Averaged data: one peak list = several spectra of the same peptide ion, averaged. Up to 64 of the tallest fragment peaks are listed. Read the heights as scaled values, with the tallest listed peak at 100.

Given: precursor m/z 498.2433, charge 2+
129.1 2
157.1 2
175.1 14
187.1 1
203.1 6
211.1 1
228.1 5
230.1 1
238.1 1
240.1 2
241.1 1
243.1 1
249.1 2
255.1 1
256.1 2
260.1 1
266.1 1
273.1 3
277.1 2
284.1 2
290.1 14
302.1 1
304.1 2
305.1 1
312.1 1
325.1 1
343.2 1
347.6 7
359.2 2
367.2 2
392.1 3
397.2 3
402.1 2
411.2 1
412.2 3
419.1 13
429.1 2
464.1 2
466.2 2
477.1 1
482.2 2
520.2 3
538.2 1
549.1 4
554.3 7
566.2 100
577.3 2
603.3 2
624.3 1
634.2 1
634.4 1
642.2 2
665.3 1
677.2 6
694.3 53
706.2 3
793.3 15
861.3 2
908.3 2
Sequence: SDVKFEDR, secure
Mods: none; Order taken from the database: none
Marked peaks: y1-H2O = 157.1, y1 = 175.1, b2 = 203.1, y2-NH3 = 273.1, y2 = 290.1, y5^2+ = 347.6, y6^2+ = 397.2, b4-H2O = 412.2, y3 = 419.1, y4 = 566.2, b5 = 577.3, y5-NH3 = 677.2, y5 = 694.3, b6 = 706.2, y6 = 793.3, y7 = 908.3

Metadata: Sample: Rattus norvegicus. MS/MS fragmentation: CID. Fragment tolerance: 0.5 m/z.